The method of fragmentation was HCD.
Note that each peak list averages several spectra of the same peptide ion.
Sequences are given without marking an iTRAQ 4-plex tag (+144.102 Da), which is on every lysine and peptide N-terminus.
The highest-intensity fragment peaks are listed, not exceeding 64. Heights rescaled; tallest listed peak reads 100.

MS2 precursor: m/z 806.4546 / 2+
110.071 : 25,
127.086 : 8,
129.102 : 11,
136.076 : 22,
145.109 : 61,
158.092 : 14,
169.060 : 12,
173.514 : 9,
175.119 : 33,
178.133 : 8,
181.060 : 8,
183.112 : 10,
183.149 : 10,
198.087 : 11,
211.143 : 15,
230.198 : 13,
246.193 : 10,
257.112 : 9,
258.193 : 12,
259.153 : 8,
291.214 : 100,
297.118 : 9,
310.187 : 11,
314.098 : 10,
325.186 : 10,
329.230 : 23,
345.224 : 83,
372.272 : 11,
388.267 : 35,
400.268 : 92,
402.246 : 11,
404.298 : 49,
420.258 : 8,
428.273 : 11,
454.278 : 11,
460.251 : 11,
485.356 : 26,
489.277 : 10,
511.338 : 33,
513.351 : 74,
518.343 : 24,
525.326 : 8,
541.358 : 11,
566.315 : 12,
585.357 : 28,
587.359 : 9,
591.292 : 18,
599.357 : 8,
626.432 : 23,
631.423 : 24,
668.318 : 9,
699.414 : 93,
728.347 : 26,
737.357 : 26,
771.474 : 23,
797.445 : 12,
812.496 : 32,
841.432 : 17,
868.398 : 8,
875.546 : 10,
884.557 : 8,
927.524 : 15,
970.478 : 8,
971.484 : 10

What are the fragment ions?
y1: 291.214
y2: 404.298
y3: 518.343
y4: 631.423
y6: 875.546
b1: 258.193
b2: 345.224
b5: 737.357
b6: 868.398
a1: 230.198
precursor-H2O++: 797.445
immonium Y: 136.076
intact tag: 145.109

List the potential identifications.
LSYNDMLLNLK
Certainty: high

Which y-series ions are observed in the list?
y1, y2, y3, y4 and y6.

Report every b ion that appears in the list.
b1, b2, b5 and b6.

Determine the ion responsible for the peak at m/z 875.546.
The m/z 875.546 peak is y6, meaning the last 6 residues (MLLNLK), charge 1+.